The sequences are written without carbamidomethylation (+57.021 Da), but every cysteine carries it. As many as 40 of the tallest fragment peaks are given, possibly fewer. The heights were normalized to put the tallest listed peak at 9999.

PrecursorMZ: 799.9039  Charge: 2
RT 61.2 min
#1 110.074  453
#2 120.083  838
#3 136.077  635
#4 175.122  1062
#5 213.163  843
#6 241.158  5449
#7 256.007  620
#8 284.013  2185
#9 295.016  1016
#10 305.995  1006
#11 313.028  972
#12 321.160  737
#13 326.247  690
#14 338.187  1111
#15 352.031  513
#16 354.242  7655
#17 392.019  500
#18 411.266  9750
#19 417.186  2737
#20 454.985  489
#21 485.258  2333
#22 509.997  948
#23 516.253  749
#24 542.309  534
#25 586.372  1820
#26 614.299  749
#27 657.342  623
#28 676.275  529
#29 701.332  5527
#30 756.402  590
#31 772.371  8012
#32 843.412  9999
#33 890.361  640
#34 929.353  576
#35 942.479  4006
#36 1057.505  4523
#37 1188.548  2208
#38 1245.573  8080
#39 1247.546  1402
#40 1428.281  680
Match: [Acetyl]-VVIGMDVAASEFYR (confident)
Formula: C72H111N17O22S
Calculated mass: 1597.7810 Da
Intensity explained: 84%
Bond coverage: 12 of 13
From protein: Beta-enolase (ENO3, P13929)
Organism: Homo sapiens
Neutral mass: 1597.793 Da
Order taken from the database: V1-V2
Ion assignments: 175.122 [y1] | 338.187 [y2] | 485.258 [y3] | 614.299 [y4] | 701.332 [y5] | 772.371 [y6] | 843.412 [y7] | 942.479 [y8] | 1057.505 [y9] | 1188.548 [y10] | 1245.573 [y11] | 241.158 [b2] | 354.242 [b3] | 411.266 [b4] | 542.309 [b5] | 657.342 [b6] | 756.402 [b7] | 321.160 [y2-NH3] | 213.163 [a2] | 326.247 [a3] | 417.186 [int(IGMD)] | 120.083 [imm F] | 136.077 [imm Y]

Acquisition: The biological source of the sample is Homo sapiens. The digestion used trypsin. Dissociation method: HCD.